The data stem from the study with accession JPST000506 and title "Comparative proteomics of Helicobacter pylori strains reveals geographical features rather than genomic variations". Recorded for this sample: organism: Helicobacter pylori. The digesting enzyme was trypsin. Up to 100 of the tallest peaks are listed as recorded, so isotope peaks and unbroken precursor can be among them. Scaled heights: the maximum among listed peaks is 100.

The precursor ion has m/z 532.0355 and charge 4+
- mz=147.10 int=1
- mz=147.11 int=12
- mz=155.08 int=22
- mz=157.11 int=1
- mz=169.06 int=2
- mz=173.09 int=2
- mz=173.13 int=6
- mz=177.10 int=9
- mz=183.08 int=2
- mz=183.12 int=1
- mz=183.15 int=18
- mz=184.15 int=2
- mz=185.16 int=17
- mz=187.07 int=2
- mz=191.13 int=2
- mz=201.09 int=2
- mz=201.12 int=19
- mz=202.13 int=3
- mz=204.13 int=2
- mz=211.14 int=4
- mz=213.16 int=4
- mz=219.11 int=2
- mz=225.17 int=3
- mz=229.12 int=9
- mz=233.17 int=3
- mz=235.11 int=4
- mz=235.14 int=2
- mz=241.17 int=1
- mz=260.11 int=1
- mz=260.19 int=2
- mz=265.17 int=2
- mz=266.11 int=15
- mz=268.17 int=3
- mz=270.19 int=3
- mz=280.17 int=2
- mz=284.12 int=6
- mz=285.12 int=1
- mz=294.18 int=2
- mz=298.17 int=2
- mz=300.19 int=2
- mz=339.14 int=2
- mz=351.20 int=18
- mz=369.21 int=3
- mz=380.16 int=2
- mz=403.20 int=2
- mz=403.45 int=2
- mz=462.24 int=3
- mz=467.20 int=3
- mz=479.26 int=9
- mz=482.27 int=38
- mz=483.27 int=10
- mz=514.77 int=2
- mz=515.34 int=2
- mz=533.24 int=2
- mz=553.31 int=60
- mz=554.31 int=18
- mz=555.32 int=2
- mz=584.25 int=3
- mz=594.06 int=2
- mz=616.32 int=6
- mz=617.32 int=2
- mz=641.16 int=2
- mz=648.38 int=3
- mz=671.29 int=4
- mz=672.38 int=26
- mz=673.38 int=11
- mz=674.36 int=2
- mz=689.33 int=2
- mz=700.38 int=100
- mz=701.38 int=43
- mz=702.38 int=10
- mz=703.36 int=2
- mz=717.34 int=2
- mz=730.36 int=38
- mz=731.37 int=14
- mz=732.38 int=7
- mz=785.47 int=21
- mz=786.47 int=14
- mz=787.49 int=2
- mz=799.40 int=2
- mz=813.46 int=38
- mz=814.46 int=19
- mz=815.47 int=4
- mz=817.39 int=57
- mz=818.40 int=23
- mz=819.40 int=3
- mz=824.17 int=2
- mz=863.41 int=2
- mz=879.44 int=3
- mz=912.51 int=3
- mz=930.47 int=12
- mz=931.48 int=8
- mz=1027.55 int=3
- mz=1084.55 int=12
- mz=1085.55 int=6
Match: RIPDAFIVEGPLSGGHQGFK
Reliability: 99%
Mass error: +0.6 ppm
Explained intensity: 85%
Bond coverage: 14 of 19
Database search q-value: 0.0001
Order not shown by the fragments: R1-I2, P3-D4, V8-E9, G10-P11
Peak labels:
147.11 → y(1)+
155.08 → internal GP
173.13 → internal LS-CO
183.15 → internal IP-CO
184.15 → internal IP-CO isotope
185.16 → internal IV-CO
187.07 → internal DA
201.12 → internal LS
202.13 → internal LS isotope
211.14 → internal IP
213.16 → internal IV
219.11 → internal AF
229.12 → internal VE
268.17 → internal GPL
270.19 → b(2)+
280.17 → internal PLS-H2O
284.12 → internal PDA
294.18 → y(2)+
298.17 → internal PLS
339.14 → internal SGGH
351.20 → y(3)+
380.16 → internal GGHQ
462.24 → y(4)-NH3+
479.26 → y(4)+
482.27 → b(4)+
483.27 → b(4)+ isotope
553.31 → b(5)+
554.31 → b(5)+ isotope
616.32 → y(5)+
617.32 → y(5)+ isotope
672.38 → a(6)+
700.38 → b(6)+
701.38 → b(6)+ isotope
702.38 → b(6)+ 2nd isotope
730.36 → y(7)+
731.37 → y(7)+ isotope
732.38 → y(7)+ 2nd isotope
785.47 → a(7)+
786.47 → a(7)+ isotope
813.46 → b(7)+
814.46 → b(7)+ isotope
815.47 → b(7)+ 2nd isotope
817.39 → y(8)+
818.40 → y(8)+ isotope
819.40 → y(8)+ 2nd isotope
930.47 → y(9)+
1084.55 → y(11)+
1085.55 → y(11)+ isotope